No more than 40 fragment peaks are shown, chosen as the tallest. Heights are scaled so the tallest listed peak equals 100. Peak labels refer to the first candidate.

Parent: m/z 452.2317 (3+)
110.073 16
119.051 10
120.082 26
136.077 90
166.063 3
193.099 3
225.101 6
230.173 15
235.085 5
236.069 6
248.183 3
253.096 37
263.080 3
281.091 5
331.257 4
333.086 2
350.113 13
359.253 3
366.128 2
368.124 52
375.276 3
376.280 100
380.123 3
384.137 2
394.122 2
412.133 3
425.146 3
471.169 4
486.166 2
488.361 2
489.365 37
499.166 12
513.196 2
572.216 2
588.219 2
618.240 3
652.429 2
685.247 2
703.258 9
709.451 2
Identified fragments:
m/z 376.280: y1
m/z 489.365: y2
m/z 652.429: y3
m/z 709.451: y4
m/z 253.096: b2
m/z 368.124: b3
m/z 499.166: b4
m/z 703.258: b6
m/z 359.253: y1-NH3
m/z 235.085: b2-H2O
m/z 350.113: b3-H2O
m/z 685.247: b6-H2O
m/z 225.101: a2
m/z 471.169: a4
m/z 384.137: internal-HDM
m/z 110.073: immonium H
m/z 120.082: immonium F
m/z 136.077: immonium Y
m/z 230.173: tag ion
Sequence: DHDMFGYIK(+229.16) (confidence 99%)
Modified residues: a TMT 6/10/11-plex tag on K9
Formula: C59[13C]4H92N13[15N]O17S
Monoisotopic mass: 1353.6590 Da
Bond coverage: 7 of 8
Observed mass: 1353.673 Da
Residues whose order the peaks leave open: D1-H2

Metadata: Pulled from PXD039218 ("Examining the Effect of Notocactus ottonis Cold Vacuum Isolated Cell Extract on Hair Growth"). Topical application of a cactus (Notocactus ottonis) cell extract, minoxidil (positive control) or vehicle was tested for hair growth in mice. Back skin was sampled at 1, 2 and 3 weeks for TMT-based proteomics. Recorded for this sample: organism: Mus musculus; material: skin; treatment: vehicle (propylene glycol, ethanol, water); time: 1 week; fraction: 4. Digestion: trypsin. MS instrument: Q Exactive | fragmentation: HCD.